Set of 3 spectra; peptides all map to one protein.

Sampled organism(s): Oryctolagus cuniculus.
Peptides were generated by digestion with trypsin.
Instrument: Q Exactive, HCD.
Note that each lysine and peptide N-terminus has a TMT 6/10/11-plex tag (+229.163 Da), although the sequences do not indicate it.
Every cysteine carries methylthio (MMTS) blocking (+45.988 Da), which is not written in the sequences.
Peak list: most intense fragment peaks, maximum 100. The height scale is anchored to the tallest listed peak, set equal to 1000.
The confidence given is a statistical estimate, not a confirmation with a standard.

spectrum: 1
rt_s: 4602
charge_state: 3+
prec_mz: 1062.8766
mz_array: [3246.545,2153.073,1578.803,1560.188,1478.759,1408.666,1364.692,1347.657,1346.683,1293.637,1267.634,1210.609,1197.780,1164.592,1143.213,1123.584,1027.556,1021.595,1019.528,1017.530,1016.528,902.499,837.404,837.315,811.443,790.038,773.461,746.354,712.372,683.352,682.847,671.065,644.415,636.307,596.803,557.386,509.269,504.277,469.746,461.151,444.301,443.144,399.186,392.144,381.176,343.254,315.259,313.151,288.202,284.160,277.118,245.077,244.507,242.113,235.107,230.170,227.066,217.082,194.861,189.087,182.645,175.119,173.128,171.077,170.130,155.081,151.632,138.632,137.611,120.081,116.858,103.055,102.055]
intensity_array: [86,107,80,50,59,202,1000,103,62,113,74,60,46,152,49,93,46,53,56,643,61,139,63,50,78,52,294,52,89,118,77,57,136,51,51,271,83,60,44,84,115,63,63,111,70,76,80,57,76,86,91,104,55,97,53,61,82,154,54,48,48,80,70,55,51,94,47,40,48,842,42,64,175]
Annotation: 102.055 (imm(E)) | 120.081 (imm(F)) | 155.081 (PG internal) | 175.119 (y(1)) | 189.087 (SE-CO internal) | 217.082 (SE internal) | 227.066 (ED-H2O internal) | 230.170 (whole tag) | 242.113 (PGS internal) | 245.077 (ED internal) | 277.118 (FE internal) | 288.202 (y(2)) | 313.151 (PTN internal) | 315.259 (a(1)) | 343.254 (b(1)) | 392.144 (EDF internal) | 444.301 (b(2)) | 461.151 (SEED internal) | 504.277 (y(4)) | 557.386 (b(3)) | 596.803 (y(11)-H2O 2+) | 644.415 (b(4)) | 682.847 (y(13) 2+) | 683.352 (y(13) 2+ M+1) | 712.372 (y(6)) | 773.461 (b(5)) | 811.443 (y(7)) | 902.499 (b(6)) | 1017.530 (b(7)) | 1123.584 (y(10)) | 1164.592 (b(8)) | 1210.609 (y(11)) | 1267.634 (y(12)) | 1293.637 (b(9)) | 1346.683 (y(13)-H2O) | 1347.657 (y(13)-NH3) | 1364.692 (y(13)) | 1408.666 (b(10)) | 1578.803 (y(15))
Peptide: ITISEEDFEDTVTIPGSPTNVHASEIR (very strong, 99%)

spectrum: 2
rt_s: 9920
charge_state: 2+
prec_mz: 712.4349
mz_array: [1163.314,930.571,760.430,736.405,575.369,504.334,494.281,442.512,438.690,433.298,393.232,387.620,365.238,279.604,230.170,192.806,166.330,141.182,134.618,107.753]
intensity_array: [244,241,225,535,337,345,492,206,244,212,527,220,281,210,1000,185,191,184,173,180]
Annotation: 230.170 (whole tag) | 365.238 (a(1)) | 393.232 (b(1)) | 433.298 (y(2)) | 494.281 (b(2)) | 504.334 (y(3)) | 575.369 (y(4)) | 736.405 (b(4)) | 930.571 (y(7))
Peptide: YTLEIAAGK (very strong, 99%)

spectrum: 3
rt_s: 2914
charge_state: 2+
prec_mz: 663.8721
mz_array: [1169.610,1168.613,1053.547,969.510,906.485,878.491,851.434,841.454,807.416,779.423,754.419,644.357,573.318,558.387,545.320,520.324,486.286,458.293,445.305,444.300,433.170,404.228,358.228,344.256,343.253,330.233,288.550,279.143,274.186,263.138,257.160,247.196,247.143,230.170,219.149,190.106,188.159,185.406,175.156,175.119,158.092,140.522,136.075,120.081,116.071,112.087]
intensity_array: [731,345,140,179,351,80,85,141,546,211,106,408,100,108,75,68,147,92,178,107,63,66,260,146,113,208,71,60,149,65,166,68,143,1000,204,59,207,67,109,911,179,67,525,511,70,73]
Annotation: 112.087 (imm(R-NH3)) | 120.081 (imm(F)) | 136.075 (imm(Y)) | 158.092 (y(1)-NH3) | 175.119 (y(1)) | 219.149 (VF-CO internal) | 230.170 (whole tag) | 247.143 (VF internal) | 257.160 (y(2)-NH3) | 263.138 (YV internal) | 274.186 (y(2)) | 330.233 (a(1)) | 358.228 (b(1)) | 404.228 (y(3)-NH3) | 458.293 (a(2)) | 486.286 (b(2)) | 520.324 (y(4)) | 545.320 (a(3)) | 573.318 (b(3)) | 644.357 (b(4)) | 754.419 (y(6)) | 779.423 (a(5)) | 807.416 (b(5)) | 841.454 (y(7)) | 878.491 (a(6)) | 906.485 (b(6)) | 969.510 (y(8)) | 1053.547 (b(7))
Peptide: QQSAYVFVR (very strong, 99%)

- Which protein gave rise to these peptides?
  Myomesin-3 (MYOM3, G1SRL1).

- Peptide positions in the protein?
  QQSAYVFVR (356-364), ITISEEDFEDTVTIPGSPTNVHASEIR (488-514), YTLEIAAGK (1278-1286).

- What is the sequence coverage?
  45 of 1424 amino acid residues (3%).